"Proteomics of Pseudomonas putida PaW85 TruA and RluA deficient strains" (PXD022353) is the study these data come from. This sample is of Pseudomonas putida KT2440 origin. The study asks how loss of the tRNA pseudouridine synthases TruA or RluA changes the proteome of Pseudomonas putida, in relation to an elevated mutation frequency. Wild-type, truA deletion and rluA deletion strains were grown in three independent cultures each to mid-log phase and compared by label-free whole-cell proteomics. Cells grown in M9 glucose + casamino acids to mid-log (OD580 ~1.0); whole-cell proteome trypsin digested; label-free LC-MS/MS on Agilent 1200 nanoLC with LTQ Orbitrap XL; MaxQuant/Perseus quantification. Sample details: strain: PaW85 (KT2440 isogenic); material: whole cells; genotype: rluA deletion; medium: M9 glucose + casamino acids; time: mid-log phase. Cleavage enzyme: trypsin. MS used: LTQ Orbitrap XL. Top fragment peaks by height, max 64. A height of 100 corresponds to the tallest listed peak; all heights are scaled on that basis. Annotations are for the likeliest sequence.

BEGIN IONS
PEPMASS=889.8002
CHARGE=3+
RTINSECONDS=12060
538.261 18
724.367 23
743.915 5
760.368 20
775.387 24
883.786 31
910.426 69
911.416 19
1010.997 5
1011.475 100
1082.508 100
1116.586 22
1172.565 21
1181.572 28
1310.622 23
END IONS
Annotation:
538.261,y4
724.367,y6 +SV
910.426,y8 +GE
1011.475,y9 +T
1082.508,y10 +A
1181.572,y11 +V
1310.622,y12 +E
1116.586,b10
743.915,b13^2+ +KLE
883.786,precursor-18^3+
Putative peptide: VAEGEFLKIEKLEVATGESVTFDR
Reliability: fairly confident
Mods: none; Formula: C119H191N29O40; Precursor error: -0.6 ppm; Cleavages seen: 8 of 23; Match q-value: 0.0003; Protein's organism: Pseudomonas putida; Measured neutral mass: 2666.379 Da